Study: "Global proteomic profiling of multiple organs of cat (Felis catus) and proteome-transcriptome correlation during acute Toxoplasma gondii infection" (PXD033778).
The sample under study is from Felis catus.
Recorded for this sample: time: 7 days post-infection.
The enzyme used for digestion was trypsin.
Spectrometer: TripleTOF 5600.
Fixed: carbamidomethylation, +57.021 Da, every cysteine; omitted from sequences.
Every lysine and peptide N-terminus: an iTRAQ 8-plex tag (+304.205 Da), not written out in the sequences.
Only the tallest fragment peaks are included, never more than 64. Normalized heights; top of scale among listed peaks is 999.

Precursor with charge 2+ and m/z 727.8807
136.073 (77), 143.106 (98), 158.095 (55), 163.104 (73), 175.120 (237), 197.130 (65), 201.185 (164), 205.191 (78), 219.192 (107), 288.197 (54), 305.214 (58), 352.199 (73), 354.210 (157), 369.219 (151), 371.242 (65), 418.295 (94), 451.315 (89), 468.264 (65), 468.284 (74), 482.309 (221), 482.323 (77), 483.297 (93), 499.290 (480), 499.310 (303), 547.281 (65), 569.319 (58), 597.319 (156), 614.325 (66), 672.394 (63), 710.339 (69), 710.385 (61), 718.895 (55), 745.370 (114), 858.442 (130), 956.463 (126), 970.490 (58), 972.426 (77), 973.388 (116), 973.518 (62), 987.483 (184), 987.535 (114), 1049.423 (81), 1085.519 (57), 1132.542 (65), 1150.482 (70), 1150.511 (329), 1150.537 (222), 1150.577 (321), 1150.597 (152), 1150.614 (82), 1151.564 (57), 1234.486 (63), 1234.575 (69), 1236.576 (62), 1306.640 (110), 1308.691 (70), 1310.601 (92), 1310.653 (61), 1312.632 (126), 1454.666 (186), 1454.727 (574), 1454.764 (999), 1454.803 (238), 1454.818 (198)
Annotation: {"175.120": "y1 +R", "371.242": "y3 +PV", "499.290": "y5 +GA", "614.325": "y6 +D", "745.370": "y7 +M", "858.442": "y8 +I", "987.483": "y9 +E", "468.284": "b1 +Y", "597.319": "b2 +E", "956.463": "b5 +IMD", "158.095": "y1-NH3", "354.210": "y3-NH3", "569.319": "a2", "1454.764": "p", "136.073": "imm. Y", "305.214": "whole tag"}
Candidates:
1) YEIMDGAPVR | very high, 99%
Modified residues: only the fixed ones | Theoretical neutral mass: 1453.7542 Da | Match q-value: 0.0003 | Organism: Felis catus | Precursor neutral mass: 1453.747 Da | Stretches of unproven order: G6-A7, P8-V9